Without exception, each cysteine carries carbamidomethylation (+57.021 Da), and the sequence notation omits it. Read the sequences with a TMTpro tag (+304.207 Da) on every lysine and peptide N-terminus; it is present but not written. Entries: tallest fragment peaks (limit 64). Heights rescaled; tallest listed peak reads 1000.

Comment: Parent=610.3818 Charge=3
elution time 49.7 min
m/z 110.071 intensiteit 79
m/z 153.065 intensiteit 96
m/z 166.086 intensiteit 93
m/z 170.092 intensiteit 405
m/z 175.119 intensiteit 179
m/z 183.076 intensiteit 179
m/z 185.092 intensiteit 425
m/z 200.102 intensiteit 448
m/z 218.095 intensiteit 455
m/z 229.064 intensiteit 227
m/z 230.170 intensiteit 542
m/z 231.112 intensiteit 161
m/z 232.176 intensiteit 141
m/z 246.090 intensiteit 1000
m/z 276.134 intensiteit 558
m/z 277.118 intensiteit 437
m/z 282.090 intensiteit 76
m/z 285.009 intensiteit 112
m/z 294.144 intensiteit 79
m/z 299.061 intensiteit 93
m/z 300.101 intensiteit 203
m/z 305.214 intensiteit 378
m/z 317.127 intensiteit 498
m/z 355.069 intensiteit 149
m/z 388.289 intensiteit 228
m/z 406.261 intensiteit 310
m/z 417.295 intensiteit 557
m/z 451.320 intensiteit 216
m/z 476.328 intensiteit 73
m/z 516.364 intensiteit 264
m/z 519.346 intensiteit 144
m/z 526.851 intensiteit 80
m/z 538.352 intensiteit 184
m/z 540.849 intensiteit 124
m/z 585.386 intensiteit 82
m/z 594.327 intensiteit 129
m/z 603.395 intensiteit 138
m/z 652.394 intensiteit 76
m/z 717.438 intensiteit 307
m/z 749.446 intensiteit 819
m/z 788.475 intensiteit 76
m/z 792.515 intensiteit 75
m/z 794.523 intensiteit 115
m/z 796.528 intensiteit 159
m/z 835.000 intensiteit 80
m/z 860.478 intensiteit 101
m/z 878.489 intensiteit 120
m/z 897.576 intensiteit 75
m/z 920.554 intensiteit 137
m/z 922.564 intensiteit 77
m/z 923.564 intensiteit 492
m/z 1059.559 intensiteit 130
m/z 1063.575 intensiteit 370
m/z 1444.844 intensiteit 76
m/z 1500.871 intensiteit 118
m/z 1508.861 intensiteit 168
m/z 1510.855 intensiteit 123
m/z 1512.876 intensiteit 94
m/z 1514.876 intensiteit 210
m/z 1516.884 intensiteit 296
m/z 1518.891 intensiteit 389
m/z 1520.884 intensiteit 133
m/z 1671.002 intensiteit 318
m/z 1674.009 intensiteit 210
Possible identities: {"TLKEPNSK": "90%"}
Mods: only the fixed ones
Error: -0.2 ppm
Cleavages seen: 7 of 7
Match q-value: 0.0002
From protein: Band 4.1-like protein 1 (Epb41l1, Q9Z2H5)
Protein positions: 517-524
Assigned peaks:
cleaved tag 305.214
b1 406.261
y1 451.320
b3++ 476.328
b2 519.346
y2 538.352
b4++ 540.849
y3 652.394
y4 749.446
y5-H2O 860.478
y5 878.489

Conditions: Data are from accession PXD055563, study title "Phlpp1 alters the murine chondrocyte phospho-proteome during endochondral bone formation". The sample was taken from Mus musculus. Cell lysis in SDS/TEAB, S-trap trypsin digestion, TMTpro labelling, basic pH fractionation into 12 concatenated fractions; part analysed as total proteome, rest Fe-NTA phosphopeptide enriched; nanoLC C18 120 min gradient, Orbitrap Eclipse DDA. Experimental condition: material: chondrocytes; extract: total protein (unenriched); fraction: 03. Proteins were digested with trypsin.